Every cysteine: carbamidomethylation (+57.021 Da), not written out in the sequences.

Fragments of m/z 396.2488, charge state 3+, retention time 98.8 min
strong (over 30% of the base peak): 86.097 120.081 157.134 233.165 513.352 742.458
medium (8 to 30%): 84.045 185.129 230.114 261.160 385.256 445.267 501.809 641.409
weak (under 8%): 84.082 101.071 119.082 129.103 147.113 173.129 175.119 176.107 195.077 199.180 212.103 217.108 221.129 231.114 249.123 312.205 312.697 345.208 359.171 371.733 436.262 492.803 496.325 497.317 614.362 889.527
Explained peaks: immonium Q-NH3 = 84.045 | immonium K-NH3 = 84.082 | immonium L/I = 86.097 | immonium Q = 101.071 | immonium F = 120.081 | y1-H2O = 129.103 | y1 = 147.113 | a2 = 157.134 | b2 = 185.129 | int TQ-H2O = 212.103 | int FT-CO = 221.129 | int TQ = 230.114 | int FT-H2O = 231.114 | int LF-CO = 233.165 | int FT = 249.123 | int LF = 261.160 | y5-NH3^2 = 312.697 | y6^2 = 371.733 | y7-H2O^2 = 436.262 | y7^2 = 445.267 | y8-H2O^2 = 492.803 | y4-NH3 = 496.325 | y8^2 = 501.809 | y4 = 513.352 | y5 = 641.409 | y6 = 742.458 | y7 = 889.527
Best match: ALLFTQPIRK [confident, 99%]
Mods: none; Molecular formula: C56H95N15O13; Calculated mass: 1185.7234 Da; Precursor mass error: +1.0 ppm; Intensity explained: 89%; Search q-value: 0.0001; Protein match: Uncharacterized protein HP_0396 (HP_0396, O25157); Protein positions: 43-52; Taxon: Helicobacter pylori; Observed mass: 1185.725 Da

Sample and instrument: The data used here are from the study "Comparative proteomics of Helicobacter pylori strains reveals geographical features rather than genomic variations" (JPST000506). Experimental condition: organism: Helicobacter pylori. The protease here was trypsin.